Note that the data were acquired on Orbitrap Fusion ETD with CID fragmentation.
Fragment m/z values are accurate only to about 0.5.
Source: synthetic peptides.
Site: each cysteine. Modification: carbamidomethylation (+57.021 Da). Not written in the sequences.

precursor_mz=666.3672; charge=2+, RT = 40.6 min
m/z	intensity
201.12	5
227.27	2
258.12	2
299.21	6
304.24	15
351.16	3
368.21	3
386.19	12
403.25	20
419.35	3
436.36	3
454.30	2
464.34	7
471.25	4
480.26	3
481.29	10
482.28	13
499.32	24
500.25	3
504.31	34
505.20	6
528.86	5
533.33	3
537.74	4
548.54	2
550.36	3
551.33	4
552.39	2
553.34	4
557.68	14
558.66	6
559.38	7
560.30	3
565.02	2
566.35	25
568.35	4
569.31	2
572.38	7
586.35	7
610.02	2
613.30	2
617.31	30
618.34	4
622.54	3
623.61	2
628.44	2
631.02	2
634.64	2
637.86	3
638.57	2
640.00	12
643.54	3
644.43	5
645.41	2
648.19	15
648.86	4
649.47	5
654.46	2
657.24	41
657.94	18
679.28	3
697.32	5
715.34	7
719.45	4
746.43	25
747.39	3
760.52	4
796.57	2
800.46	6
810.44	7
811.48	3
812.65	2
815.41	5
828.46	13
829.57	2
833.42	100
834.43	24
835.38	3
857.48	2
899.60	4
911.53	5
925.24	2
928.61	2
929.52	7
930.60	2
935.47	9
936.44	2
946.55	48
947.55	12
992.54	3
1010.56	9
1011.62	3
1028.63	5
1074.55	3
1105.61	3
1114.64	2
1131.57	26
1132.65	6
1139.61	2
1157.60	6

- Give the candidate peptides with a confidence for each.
  SLGQLSELTVER - high, 99%

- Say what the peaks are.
  y(7) at 833.42, y(8) at 946.55, p-H2O++ at 657.24, y(4) at 504.31, y(5) at 617.31, y(10) at 1131.57, y(10)++ at 566.35, y(6) at 746.43, y(7) M+1 at 834.43, b(5) at 499.32, y(3) at 403.25, y(2) at 304.24, b(8) at 828.46, b(5)-NH3 at 482.28, y(8) M+1 at 947.55, b(4) at 386.19, b(5)-H2O at 481.29, b(10)-H2O at 1010.56, b(8)-H2O at 810.44, b(6) at 586.35, b(7) at 715.34, y(10) M+1 at 1132.65, y(4) M+1 at 505.20, b(11) at 1157.60, a(8) at 800.46, b(7)-H2O at 697.32, b(9)-H2O at 911.53, b(10) at 1028.63, y(7)-H2O at 815.41, b(2) at 201.12, a(5) at 471.25, b(6)-H2O at 568.35, y(5) M+1 at 618.34, b(4)-H2O at 368.21, y(6) M+1 at 747.39, b(5) M+1 at 500.25, y(9) at 1074.55, y(10)-NH3 at 1114.64, b(3) at 258.12, b(11)-H2O at 1139.61, b(8) M+1 at 829.57, y(8)-H2O at 928.61

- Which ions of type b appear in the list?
  b2, b3, b4, b5, b6, b7, b8, b10 and b11.

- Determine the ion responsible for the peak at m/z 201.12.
  m/z 201.12 represents b(2), namely the first 2 residues (SL), charge 1+.

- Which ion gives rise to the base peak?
  The ion y(7) accounts for m/z 833.42: the last 7 residues (SELTVER), charge 1+.